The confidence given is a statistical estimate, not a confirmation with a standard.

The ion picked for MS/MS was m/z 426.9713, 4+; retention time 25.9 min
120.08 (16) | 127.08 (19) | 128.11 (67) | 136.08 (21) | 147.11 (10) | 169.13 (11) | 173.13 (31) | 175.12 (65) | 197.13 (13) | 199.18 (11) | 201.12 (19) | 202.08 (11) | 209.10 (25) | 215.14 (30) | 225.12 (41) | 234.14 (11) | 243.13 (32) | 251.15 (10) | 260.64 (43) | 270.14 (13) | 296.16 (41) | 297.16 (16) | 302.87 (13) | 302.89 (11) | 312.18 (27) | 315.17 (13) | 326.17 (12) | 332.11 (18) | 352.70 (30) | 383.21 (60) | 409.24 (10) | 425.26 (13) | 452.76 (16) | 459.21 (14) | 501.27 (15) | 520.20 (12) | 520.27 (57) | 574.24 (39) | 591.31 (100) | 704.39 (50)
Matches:
1. (ac)-LSTDDLNSLIAHAHR - 0.85
Modifications: acetylation on the N-terminus; Molecular formula: C72H117N23O25; Monoisotopic mass: 1703.8591 Da; Intensity explained: 83%; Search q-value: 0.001; Organism: Mus musculus; Observed mass: 1703.856 Da
Ion assignments: 128.11 (a1+) | 173.13 (SL-CO internal) | 175.12 (y1+) | 201.12 (SL internal) | 202.08 (NS internal) | 209.10 (AH internal) | 215.14 (a2+) | 225.12 (b2-H2O+) | 243.13 (b2+) | 260.64 (y4++) | 296.16 (y5++) | 297.16 (LNS-H2O internal) | 312.18 (y2+) | 315.17 (LNS internal) | 326.17 (b3-H2O+) | 332.11 (TDD internal) | 352.70 (y6++) | 383.21 (y3+) | 409.24 (y7++) | 452.76 (y8++) | 459.21 (b4+) | 501.27 (y9-NH3++) | 520.27 (y4+) | 574.24 (b5+) | 591.31 (y5+) | 704.39 (y6+)

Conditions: The sample material stems from Mus musculus. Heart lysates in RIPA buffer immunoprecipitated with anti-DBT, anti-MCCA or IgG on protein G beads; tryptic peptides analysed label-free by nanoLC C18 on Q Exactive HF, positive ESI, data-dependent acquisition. Conditions of this sample: treatment: anti-MCCA antibody pull-down. The enzyme used for digestion was trypsin. The data were collected using HCD fragmentation.